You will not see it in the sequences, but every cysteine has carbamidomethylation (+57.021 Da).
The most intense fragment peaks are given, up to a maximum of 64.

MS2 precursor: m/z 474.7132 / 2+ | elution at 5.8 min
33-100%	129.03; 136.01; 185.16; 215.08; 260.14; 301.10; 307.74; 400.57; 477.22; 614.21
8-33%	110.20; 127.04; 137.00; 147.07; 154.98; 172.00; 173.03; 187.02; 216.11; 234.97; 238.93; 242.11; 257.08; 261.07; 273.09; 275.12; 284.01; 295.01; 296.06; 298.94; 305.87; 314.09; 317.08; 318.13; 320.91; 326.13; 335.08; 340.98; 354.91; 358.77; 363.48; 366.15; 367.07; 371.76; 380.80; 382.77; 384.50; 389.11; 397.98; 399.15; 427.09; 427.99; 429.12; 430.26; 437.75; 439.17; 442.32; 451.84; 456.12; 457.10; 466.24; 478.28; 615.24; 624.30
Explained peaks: 185.16 -> y(1), 314.09 -> y(2), 477.22 -> y(3), 614.21 -> y(4), 307.74 -> y(4)^2, 172.00 -> b(2), 335.08 -> b(3), 296.06 -> y(2)-H2O, 154.98 -> b(2)-NH3, 317.08 -> b(3)-H2O, 318.13 -> b(3)-NH3 or b(5)^2, 136.01 -> imm(Y), 478.28 -> y(3) M+1, 615.24 -> y(4) M+1
Call: GNYHYER[Label:13C(6)15N(4)], 98%
Modified residues: a heavy SILAC label on R7 | Elemental formula: C35[13C]6H55N9[15N]4O13 | Explained intensity: 36% | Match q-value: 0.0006 | Taxon: Saccharomyces cerevisiae | Residues the ladder does not order: G1-N2

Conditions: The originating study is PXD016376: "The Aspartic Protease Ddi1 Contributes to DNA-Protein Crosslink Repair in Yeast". The sample is from Saccharomyces cerevisiae. Chromatin pellets in 8 M urea, reduced/alkylated, Benzonase plus LysC then trypsin digestion, C18 desalting; 50 cm C18 nano-LC (nLC1000) on Orbitrap Fusion, HCD/EThcD fragmentation, ion-trap MS/MS, SILAC quantification. Recorded for this sample: material: chromatin fraction. Peptides were produced with trypsin as the protease. Mass spectrometer: Orbitrap Fusion. Fragmentation method: HCD. Low-resolution MS/MS; allow 0.5 m/z on fragment masses.